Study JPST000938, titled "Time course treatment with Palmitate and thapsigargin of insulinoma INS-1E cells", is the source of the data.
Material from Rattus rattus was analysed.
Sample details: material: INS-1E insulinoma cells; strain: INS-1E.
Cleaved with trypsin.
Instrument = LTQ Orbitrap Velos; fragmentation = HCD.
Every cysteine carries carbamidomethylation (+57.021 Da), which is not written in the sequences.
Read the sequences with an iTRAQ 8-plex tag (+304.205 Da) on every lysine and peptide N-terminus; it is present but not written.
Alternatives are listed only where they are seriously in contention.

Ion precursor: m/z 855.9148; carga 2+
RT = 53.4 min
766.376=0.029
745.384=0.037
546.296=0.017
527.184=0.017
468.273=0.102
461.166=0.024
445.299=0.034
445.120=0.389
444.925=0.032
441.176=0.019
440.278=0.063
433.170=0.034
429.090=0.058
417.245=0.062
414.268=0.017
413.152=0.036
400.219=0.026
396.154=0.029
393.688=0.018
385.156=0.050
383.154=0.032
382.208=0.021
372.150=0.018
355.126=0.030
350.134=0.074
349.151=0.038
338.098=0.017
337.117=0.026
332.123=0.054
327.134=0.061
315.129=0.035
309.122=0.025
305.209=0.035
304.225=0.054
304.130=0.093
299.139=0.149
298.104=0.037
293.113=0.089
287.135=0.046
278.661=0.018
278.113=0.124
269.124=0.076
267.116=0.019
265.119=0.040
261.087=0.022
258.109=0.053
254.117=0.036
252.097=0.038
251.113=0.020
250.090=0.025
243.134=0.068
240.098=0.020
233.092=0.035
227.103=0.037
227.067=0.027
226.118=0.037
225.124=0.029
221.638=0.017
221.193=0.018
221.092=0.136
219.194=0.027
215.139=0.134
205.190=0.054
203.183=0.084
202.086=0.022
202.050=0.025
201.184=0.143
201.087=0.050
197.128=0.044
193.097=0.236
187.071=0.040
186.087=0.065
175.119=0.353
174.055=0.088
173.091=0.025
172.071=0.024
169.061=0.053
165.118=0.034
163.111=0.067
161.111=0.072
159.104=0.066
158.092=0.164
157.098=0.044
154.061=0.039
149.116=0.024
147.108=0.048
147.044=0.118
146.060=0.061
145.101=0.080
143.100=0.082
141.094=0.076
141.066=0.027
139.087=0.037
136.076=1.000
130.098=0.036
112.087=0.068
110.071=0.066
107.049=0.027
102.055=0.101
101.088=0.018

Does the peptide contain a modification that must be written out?
The answer is no.

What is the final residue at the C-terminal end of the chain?
Arginine (R).

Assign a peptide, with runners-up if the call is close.
YYNAEGYELER - almost certain, 99%

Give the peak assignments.
136.076 [Y immonium], 175.119 [y(1)], 158.092 [y(1)-NH3], 468.273 [b(1)], 102.055 [E immonium], 350.134 [int(EGY)], 112.087 [R-NH3 immonium], 440.278 [a(1)], 417.245 [y(3)], 332.123 [int(EGY-H2O)], 258.109 [int(AEG)], 287.135 [y(2)-NH3], 349.151 [int(YNA)], 745.384 [b(3)], 315.129 [int(NAE)], 305.209 [tag ion], 766.376 [y(6)], 400.219 [y(3)-NH3], 240.098 [int(AEG-H2O)], 372.150 [int(NAEG)], 546.296 [y(4)]

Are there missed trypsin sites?
No missed sites.

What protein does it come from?
ATP-binding cassette sub-family B member 6 (Abcb6, O70595, Rattus norvegicus), residues 465 to 475.

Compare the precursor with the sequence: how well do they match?
The mass error is -3.1 ppm, as the calculated m/z is 855.9175.

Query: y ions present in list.
y1, y3, y4 and y6.